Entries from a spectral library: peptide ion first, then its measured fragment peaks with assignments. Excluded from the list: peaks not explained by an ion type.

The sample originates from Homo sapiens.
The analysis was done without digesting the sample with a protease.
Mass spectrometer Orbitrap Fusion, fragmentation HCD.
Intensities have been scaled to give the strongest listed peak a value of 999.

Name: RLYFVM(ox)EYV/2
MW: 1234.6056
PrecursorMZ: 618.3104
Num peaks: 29
86.096 207 imm(L/I)
102.055 55 imm(E)
118.086 186 y1+
120.080 142 imm(F)
136.075 900 imm(Y)
253.166 47 b2-NH3+
270.193 63 b2+
277.085 102 internal M(ox)E
281.150 211 y2+
405.261 61 a3+
413.718 69 b6++
433.256 112 b3+
440.149 53 internal M(ox)EY
478.239 282 b7++
552.330 191 a4+
557.226 80 y4+
559.771 471 b8++
563.298 44 b4-NH3+
580.325 382 b4+
586.309 36 parent-CH4SO++
609.303 82 parent-H2O++
651.398 306 a5+
679.393 664 b5+
762.429 88 b6-CH4SO+
826.429 303 b6+
891.471 167 b7-CH4SO+
927.476 140 a7+
955.470 999 b7+
1118.533 200 b8+
Confidence: almost certain

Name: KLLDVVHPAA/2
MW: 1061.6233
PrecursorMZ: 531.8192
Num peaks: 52
84.081 999 imm(K-NH3)
86.096 223 imm(L/I)
101.107 67 a1+
110.071 576 imm(H)
141.102 156 internal PA-CO
161.092 47 y2+
169.097 261 internal PA
187.108 50 internal DV-CO
199.181 31 internal LL-CO
201.124 26 internal LD-CO
209.140 23 internal VH-CO
214.192 35 a2+
215.103 22 internal DV
224.176 73 b2-H2O+
225.160 39 b2-NH3+
227.175 23 internal LL
229.118 39 internal LD
235.119 99 internal HP
237.135 73 internal VH
242.186 71 b2+
258.145 566 y3+
314.171 21 internal DVV
328.187 83 internal LDV
336.203 49 internal VVH
337.260 36 b3-H2O+
342.202 84 internal LLD
355.271 34 b3+
377.193 141 y4-H2O+
395.204 127 y4+
403.251 78 b7++
427.256 52 internal LDVV
441.271 45 internal LLDV
451.230 86 internal DVVH
451.779 24 b8++
452.285 34 b4-H2O+
470.298 64 b4+
487.296 106 b9++
494.272 30 y5+
523.308 93 parent-NH3++
541.372 25 a5+
552.339 21 b5-NH3+
569.366 59 b5+
593.342 60 y6+
640.440 28 a6+
651.409 27 b6-NH3+
668.435 117 b6+
708.367 111 y7+
777.499 112 a7+
788.468 33 b7-NH3+
805.493 444 b7+
821.452 292 y8+
934.535 194 y9+
Confidence: almost certain